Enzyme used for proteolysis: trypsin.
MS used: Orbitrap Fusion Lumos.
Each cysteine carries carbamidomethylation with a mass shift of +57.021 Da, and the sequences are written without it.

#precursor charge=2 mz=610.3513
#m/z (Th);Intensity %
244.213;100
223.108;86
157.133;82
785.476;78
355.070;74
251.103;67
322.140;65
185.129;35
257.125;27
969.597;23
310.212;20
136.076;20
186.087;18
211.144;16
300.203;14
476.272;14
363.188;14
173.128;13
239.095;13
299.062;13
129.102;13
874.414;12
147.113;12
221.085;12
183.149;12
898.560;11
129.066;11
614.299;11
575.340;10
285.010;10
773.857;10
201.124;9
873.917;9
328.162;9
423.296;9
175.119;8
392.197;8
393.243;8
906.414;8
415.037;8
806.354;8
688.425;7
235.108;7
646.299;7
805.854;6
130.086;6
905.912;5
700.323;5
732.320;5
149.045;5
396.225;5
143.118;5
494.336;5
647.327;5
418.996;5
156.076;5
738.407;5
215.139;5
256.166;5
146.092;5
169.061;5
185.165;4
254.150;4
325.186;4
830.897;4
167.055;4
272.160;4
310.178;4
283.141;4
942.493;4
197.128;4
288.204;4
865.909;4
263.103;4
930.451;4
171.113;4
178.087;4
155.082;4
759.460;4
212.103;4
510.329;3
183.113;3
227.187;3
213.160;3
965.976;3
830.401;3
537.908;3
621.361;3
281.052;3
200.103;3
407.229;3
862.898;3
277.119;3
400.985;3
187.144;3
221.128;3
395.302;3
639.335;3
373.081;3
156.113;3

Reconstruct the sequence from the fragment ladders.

The neutral mass of the precursor (m/z 610.3513, 2+) is 1218.688 Da.

y ions: C-terminus first, starting mass water plus a proton (19.018):
y1 147.113: +128.095 = K
y3 363.188: +216.075 = a mass that would fit D + T, or E + S
y4 476.272: +113.084 = L/I
y5 575.340: +99.068 = V
y6 688.425: +113.085 = L/I
y7 785.476: +97.051 = P
y8 898.560: +113.084 = L/I
y9 969.597: +71.037 = A
Remainder from the last y ion to MH+: 250.10 = a mass that would fit S + Y

Reading the b ions from the N-terminus, with a proton (1.007) as the start:
b2 251.103: +250.096 = a mass that would fit S + Y
b3 322.140: +71.037 = A

So far the sequence reads (250.096 Da)ALPLVL(216.075 Da)K, with masses in place of the unread parts. Each L may be isoleucine.

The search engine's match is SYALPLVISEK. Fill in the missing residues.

SY accounts for the 250.096 gap (calc. 250.095).
SE accounts for the 216.075 gap (calc. 216.075).
Whole peptide: calculated 1218.686 Da, measured 1218.688.

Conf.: 99%
Labelled peaks: 129.102 (y1-H2O); 130.086 (y1-NH3); 136.076 (imm(Y)); 147.113 (y1); 223.108 (a2); 251.103 (b2); 310.212 (internal-PLV); 322.140 (b3); 363.188 (y3); 393.243 (y7++); 423.296 (internal-LPLV); 476.272 (y4); 510.329 (internal-PLVIS); 575.340 (y5); 688.425 (y6); 785.476 (y7); 898.560 (y8); 969.597 (y9)